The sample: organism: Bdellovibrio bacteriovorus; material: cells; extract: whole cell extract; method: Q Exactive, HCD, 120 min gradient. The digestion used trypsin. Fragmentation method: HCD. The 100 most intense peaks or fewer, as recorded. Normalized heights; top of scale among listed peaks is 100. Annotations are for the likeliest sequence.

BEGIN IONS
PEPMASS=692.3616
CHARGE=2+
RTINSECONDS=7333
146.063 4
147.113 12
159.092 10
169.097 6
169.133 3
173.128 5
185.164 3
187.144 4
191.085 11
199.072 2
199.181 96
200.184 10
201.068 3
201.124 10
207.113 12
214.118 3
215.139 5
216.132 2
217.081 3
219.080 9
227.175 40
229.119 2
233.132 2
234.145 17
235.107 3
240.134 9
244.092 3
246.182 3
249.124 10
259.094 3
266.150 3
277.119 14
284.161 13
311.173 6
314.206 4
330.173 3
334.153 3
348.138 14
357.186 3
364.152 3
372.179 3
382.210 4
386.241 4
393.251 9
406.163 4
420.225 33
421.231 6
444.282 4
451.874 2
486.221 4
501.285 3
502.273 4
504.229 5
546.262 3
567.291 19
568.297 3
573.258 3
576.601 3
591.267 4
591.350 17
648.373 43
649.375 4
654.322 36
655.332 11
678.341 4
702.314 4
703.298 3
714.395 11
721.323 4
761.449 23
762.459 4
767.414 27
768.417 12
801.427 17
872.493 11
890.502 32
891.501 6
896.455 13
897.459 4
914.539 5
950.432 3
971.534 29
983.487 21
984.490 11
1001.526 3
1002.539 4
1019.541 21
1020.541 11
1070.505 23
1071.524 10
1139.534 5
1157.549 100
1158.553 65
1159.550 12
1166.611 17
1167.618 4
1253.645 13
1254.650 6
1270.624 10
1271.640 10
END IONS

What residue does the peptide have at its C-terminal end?
The residue is lysine (K).

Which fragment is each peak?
{"147.113": "y1+", "159.092": "imm. W", "173.128": "int LS-CO", "199.072": "int SE-H2O", "199.181": "a2+", "200.184": "a2+ M+1", "201.124": "int LS", "207.113": "int SF-CO", "216.132": "y2-H2O+", "217.081": "int SE", "227.175": "b2+", "234.145": "y2+", "235.107": "int SF", "314.206": "b3+", "334.153": "int FW", "420.225": "y3+", "421.231": "y3+ M+1", "567.291": "y4+", "568.297": "y4+ M+1", "654.322": "y5+", "655.332": "y5+ M+1", "767.414": "y6+", "768.417": "y6+ M+1", "896.455": "y7+", "897.459": "y7+ M+1", "983.487": "y8+", "984.490": "y8+ M+1", "1070.505": "y9+", "1139.534": "y10-H2O+", "1157.549": "y10+", "1158.553": "y10+ M+1", "1159.550": "y10+ M+2", "1270.624": "y11+"}

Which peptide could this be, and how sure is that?
LLSSSELSFWSK - very strong, 99%